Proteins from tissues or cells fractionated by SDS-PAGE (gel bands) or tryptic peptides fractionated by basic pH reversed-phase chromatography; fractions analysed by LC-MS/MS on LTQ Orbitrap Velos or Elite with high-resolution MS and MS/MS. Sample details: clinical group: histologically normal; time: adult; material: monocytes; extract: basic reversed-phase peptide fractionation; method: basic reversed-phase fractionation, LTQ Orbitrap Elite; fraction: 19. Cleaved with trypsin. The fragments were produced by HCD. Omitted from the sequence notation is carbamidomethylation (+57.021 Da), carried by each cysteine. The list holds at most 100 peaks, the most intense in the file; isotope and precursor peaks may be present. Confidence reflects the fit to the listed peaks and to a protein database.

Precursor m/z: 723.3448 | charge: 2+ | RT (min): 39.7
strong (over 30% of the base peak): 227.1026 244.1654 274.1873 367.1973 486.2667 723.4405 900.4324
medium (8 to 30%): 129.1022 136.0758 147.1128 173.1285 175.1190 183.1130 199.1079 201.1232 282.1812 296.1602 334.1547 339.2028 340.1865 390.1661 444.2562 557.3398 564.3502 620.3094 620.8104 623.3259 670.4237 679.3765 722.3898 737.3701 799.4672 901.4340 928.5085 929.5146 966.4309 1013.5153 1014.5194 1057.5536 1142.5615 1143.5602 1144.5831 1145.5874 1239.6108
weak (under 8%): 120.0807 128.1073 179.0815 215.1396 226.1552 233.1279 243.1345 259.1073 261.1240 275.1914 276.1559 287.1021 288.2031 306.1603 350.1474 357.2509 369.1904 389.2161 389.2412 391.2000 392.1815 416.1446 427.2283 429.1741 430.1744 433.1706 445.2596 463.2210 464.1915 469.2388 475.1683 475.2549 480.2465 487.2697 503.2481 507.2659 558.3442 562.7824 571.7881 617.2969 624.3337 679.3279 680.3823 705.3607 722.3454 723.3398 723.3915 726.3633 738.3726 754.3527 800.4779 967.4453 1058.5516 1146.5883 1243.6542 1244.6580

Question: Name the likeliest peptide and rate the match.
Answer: (carb)-YPELYNHPDVR (prob. 0.99)

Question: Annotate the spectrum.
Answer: 136.0758 [immonium Y] | 175.1190 [y1] | 179.0815 [a1] | 274.1873 [y2] | 275.1914 [y2 M+1] | 340.1865 [PEL internal] | 350.1474 [HPD internal] | 369.1904 [y6++] | 389.2161 [y3] | 391.2000 [LYN internal] | 433.1706 [b3] | 464.1915 [NHPD internal] | 469.2388 [y4-NH3] | 486.2667 [y4] | 487.2697 [y4 M+1] | 503.2481 [PELY internal] | 507.2659 [y8++] | 562.7824 [y9-H2O++] | 571.7881 [y9++] | 617.2969 [PELYN internal] | 620.3094 [y10++] | 620.8104 [y10++ M+1] | 623.3259 [y5] | 624.3337 [y5 M+1] | 723.3398 [parent++] | 737.3701 [y6] | 738.3726 [y6 M+1] | 754.3527 [PELYNH internal] | 900.4324 [y7] | 901.4340 [y7 M+1] | 1013.5153 [y8] | 1014.5194 [y8 M+1] | 1142.5615 [y9] | 1143.5602 [y9 M+1] | 1239.6108 [y10]
Probably co-isolated: VTVSEEEILPATR (2+, m/z 722.39): 201.1232 [b2] | 444.2562 [y4] | 557.3398 [y5] | 670.4237 [y6] | 799.4672 [y7] | 928.5085 [y8] | 1057.5536 [y9] | 1144.5831 [y10] | 1243.6542 [y11]